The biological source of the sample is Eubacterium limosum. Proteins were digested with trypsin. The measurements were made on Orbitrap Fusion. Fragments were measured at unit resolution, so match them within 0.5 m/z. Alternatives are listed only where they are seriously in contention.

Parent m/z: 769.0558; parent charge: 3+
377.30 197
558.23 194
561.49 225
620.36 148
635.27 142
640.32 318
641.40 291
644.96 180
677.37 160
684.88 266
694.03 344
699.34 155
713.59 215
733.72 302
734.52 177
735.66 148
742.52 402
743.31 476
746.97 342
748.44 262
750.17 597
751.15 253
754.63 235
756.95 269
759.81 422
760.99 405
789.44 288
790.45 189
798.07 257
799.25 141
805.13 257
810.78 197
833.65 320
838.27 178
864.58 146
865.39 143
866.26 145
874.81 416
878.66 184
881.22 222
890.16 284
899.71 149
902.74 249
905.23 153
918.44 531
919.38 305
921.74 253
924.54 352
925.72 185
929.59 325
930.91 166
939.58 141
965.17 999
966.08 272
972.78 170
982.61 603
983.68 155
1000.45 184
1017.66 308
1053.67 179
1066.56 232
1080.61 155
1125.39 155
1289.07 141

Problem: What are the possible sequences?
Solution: AALEAAIANNADYVEIDIAETK
Reliability: almost certain, 99%

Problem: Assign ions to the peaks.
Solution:
377.30	y3+
561.49	y5+
640.32	b7+
644.96	b13++
750.17	b15-H2O++
789.44	y7+
790.45	y7+ isotope
798.07	y14++
833.65	y15++
890.16	y16++
918.44	y8+
919.38	y8+ isotope
929.59	b18++
939.58	b10+
965.17	b19++
1000.45	y9-NH3+
1017.66	y9+
1125.39	b12+

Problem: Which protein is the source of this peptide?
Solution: GP-PDE domain-containing protein (B2M23_05760, A0AAC9QSY7), residues 387 to 408; the same sequence is also encoded elsewhere (other genes: 2).